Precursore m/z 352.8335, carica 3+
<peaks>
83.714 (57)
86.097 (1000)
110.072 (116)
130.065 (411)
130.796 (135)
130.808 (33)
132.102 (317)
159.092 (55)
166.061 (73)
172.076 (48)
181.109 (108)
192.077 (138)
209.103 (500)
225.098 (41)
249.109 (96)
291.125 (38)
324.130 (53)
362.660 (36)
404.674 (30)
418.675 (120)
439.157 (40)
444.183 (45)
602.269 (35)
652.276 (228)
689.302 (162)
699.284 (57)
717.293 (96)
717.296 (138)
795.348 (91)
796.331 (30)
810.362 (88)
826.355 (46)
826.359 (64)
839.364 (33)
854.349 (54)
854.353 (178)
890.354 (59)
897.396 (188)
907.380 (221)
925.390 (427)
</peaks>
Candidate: AHDDGRWSL, 99%
PTMs: none; Formula: C45H65N15O15; Calculated monoisotopic mass: 1055.4785 Da; Error: +0.2 ppm; Explained intensity: 58%; Bonds covered: 5 of 8; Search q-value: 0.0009; Protein match: Fascin (FSCN1, Q16658); Residues: 95-103; Taxon: Homo sapiens
Fragment matches:
ion	m/z
imm(L/I)	86.097
imm(H)	110.072
y1	132.102
imm(W)	159.092
a2	181.109
b2	209.103
b3	324.130
b4	439.157
internal DDGR	444.183
b6	652.276
a8	897.396
b8-H2O	907.380
b8	925.390

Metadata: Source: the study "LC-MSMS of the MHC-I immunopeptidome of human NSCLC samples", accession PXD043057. Sample organism: Homo sapiens. The experiment did not involve protease digestion of the sample. MS used: orbitrap.